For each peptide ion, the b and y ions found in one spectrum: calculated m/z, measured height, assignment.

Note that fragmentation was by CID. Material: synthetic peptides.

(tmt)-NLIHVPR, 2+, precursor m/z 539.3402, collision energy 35
175.119 8 y1
254.653 5 y4^2
272.172 17 y2
311.195 1 y5^2
344.213 15 b1
354.224 23 b4^2
367.737 2 y6^2
371.240 11 y3
403.758 100 b5^2
452.284 4 b6^2
457.297 27 b2
508.299 29 y4
570.381 38 b3
621.383 21 y5
707.440 47 b4
734.467 18 y6
806.509 57 b5
903.561 7 b6

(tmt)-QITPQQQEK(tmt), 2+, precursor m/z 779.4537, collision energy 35
358.229 25 b1
376.276 30 y1
471.313 10 b2
493.777 1 y6^2
505.318 13 y2
544.301 7 y7^2
572.361 28 b3
633.377 14 y3
761.435 100 y4
797.472 2 b5
889.494 1 y5
925.530 4 b6
986.547 62 y6
1053.589 9 b7
1087.594 31 y7
1182.632 27 b8
1200.679 28 y8

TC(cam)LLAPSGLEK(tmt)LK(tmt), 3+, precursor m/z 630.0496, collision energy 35
262.086 5 b2
375.170 10 b3
376.276 10 y1
423.812 1 y3^2
488.254 10 b4
489.360 6 y2
559.291 19 b5
573.387 4 y6^2
616.903 6 y7^2
656.344 2 b6
665.429 100 y8^2
700.394 30 b11^2
756.937 6 b12^2
757.490 39 y10^2
814.032 33 y11^2
846.618 8 y3

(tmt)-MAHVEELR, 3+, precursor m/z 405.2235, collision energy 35
288.203 66 y2
334.691 31 b4^2
361.211 12 b1
391.711 4 y6^2
417.246 39 y3
432.248 88 b2
463.734 86 b6^2
520.276 3 b7^2
546.288 100 y4
569.307 87 b3
645.357 66 y5
668.375 3 b4